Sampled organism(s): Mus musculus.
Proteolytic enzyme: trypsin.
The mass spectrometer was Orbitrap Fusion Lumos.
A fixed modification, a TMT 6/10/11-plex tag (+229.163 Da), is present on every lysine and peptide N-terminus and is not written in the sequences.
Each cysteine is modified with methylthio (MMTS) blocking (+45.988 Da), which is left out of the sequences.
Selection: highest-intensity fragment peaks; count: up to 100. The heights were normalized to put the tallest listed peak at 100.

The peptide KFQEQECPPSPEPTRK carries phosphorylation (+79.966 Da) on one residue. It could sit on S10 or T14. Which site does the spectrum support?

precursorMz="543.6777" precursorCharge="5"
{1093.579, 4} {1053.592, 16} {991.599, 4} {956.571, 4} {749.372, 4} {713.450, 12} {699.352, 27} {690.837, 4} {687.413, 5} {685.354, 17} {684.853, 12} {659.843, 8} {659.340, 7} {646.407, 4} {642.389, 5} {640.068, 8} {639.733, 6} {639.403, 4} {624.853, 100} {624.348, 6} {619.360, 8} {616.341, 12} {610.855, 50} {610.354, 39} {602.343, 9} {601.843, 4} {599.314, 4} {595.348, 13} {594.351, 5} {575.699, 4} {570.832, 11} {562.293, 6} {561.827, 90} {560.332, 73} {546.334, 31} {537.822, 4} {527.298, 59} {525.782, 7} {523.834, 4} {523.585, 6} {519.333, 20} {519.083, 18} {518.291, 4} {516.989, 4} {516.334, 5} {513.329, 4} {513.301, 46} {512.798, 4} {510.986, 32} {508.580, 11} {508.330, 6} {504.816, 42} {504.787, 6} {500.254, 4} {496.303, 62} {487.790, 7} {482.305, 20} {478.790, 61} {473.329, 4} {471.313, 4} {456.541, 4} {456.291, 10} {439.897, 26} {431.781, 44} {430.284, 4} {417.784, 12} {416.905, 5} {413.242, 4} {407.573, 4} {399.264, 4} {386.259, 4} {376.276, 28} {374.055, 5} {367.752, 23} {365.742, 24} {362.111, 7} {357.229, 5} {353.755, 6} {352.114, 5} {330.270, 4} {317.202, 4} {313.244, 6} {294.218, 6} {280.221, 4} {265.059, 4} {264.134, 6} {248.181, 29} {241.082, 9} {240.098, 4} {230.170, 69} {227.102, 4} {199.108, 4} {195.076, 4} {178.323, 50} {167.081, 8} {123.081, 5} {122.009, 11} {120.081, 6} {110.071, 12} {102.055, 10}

On the basis of y4++ at 365.742, y6++ at 478.790 and y6 at 956.571, the site that fits is S10, not T14. Assigned site S10: KFQEQECPPS(+79.97)PEPTRK.

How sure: 99%
Interpreted peaks:
102.055 → Imm-E
120.081 → Imm-F
199.108 → int. PT
227.102 → int. PE
230.170 → intact tag
265.059 → int. PS(+79.97)
294.218 → b1++
357.229 → y4-NH3++
362.111 → int. PPS(+79.97)
365.742 → y4++
367.752 → b2++
376.276 → y1
431.781 → b3++
439.897 → y9+++
478.790 → y6++
487.790 → b4-NH3++
496.303 → b4++
513.301 → y7-H3PO4++
560.332 → b5++
561.827 → y8-H3PO4++
562.293 → y7++
610.354 → y9-H3PO4++
610.855 → y9-H3PO4++ isotope
616.341 → b6-NH3++
624.853 → b6++
659.340 → y9++
659.843 → y9++ isotope
684.853 → y10-H3PO4++
685.354 → y10-H3PO4++ isotope
690.837 → b7-NH3++
699.352 → b7++
713.450 → y4-NH3
749.372 → y11-H3PO4++
956.571 → y6
991.599 → b4